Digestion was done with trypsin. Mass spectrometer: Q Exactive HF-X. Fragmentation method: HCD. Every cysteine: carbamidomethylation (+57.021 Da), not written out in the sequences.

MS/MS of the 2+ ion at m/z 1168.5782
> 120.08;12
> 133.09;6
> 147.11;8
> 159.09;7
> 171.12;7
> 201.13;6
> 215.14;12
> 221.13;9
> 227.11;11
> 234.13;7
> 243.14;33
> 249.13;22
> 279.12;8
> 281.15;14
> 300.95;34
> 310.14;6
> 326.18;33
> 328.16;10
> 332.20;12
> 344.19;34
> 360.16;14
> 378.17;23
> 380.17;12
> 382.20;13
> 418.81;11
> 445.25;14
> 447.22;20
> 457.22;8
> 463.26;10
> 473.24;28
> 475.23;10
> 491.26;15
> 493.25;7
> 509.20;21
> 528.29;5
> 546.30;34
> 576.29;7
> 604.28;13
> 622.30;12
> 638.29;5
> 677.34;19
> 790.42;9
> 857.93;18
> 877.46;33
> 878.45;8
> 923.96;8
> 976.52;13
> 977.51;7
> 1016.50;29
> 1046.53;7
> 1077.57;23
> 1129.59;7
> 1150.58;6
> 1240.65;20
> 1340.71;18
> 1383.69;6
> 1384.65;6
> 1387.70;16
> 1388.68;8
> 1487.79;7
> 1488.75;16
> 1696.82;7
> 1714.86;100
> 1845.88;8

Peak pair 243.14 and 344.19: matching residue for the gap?
The residue mass of threonine (T) is 101.05, which matches the gap of 101.05.

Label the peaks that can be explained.
120.08  imm(F)
147.11  y1
201.13  int(TV)
215.14  a2
221.13  int(TF-CO)
227.11  int(PE)
243.14  b2
249.13  int(TF)
279.12  int(FM)
310.14  int(PET-H2O)
326.18  b3-H2O
328.16  int(PET)
332.20  y3
344.19  b3
360.16  int(ETF-H2O)
378.17  int(ETF)
380.17  int(TFM)
447.22  y4
463.26  a4
473.24  b4-H2O
491.26  b4
528.29  y5-H2O
546.30  y5
604.28  b5-H2O
622.30  b5
638.29  int(PETFY)
677.34  y6
790.42  y7
857.93  y15++
877.46  y8
976.52  y9
1077.57  y10
1240.65  y11
1387.70  y12
1488.75  y13
1714.86  y15
1845.88  y16

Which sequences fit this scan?
  IETFMPETFYTVSLMVDGQK [0.99]

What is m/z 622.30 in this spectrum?
The peak at m/z 622.30 comes from b5, that is, the first 5 residues (IETFM), charge 1+.

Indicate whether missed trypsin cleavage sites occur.
The peptide contains none.